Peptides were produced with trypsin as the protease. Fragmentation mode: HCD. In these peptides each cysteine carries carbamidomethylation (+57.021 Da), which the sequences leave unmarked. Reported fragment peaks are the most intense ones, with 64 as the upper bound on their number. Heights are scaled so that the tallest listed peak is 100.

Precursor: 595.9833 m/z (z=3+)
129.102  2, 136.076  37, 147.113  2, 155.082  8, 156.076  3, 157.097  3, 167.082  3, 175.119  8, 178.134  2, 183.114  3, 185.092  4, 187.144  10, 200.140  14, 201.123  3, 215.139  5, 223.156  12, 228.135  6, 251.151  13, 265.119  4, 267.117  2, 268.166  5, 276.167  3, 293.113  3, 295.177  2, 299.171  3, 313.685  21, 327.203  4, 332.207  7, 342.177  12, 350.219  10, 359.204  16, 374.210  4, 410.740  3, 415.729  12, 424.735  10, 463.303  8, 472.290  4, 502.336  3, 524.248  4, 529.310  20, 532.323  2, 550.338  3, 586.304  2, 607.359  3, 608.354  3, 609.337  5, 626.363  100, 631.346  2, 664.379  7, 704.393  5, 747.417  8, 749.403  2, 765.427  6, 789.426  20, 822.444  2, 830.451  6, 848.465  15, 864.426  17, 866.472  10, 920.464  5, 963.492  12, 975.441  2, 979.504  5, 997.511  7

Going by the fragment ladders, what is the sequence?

The precursor appears at m/z 595.9833 with charge 3+; its neutral mass is 1784.928 Da.

From a start of water plus a proton (19.018), the y ions read from the C-terminal end:
y1 175.119: +156.101 = R
y3 359.204: +184.085 = a gap that could be P + S
y4 472.290: +113.086 = L/I
y5 529.310: +57.020 = G
y6 626.363: +97.053 = P
y7 789.426: +163.063 = Y
y8 920.464: +131.038 = M
Remainder from the last y ion to MH+: 865.47 = a gap, left open

b ladder, starting at 1.007 for a proton, read from the N-terminus:
b2 251.151: +250.144 = a gap that could be H + L/I
b3 350.219: +99.068 = V
b4 463.303: +113.084 = L/I
b5 550.338: +87.035 = S
b6 607.359: +57.021 = G
b7 664.379: +57.020 = G
b8 765.427: +101.048 = T
b9 866.472: +101.045 = T
b10 997.511: +131.039 = M

These singly charged ions give only part of the sequence: {250.144}VLSGGTTMYPGL{184.085}R. Any L could be I.

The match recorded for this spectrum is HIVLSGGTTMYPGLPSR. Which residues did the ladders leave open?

250.144 Da is HI, whose residues add up to 250.143.
184.085 Da is PS, whose residues add up to 184.085.
The whole peptide comes to 1784.924 Da, against 1784.928 measured.

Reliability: 0.99
Assignments:
immonium Y	136.08
int. PG	155.08
int. PS-CO	157.10
int. PS-H2O	167.08
y1	175.12
int. LS-H2O	183.11
int. PS	185.09
int. LS	201.12
a2	223.16
y4-NH3(2+)	228.14
b2	251.15
int. PGL	268.17
b6-H2O(2+)	295.18
y6(2+)	313.69
b3-H2O	332.21
y3-NH3	342.18
b3	350.22
y3	359.20
b8-H2O(2+)	374.21
b9-H2O(2+)	424.74
b4	463.30
y4	472.29
y5	529.31
b5-H2O	532.32
b5	550.34
b6	607.36
y6-H2O	608.35
y6-NH3	609.34
y6	626.36
b7	664.38
b8-H2O	747.42
b8	765.43
y7	789.43
b9-H2O	848.47
b9	866.47
y8	920.46
b10-H2O	979.50
b10	997.51
Probably mixed in: NLVCSDLLTR [z=2] - y2 276.17, b3 327.20, y4 502.34, y6 704.39, y7 864.43, y8 963.49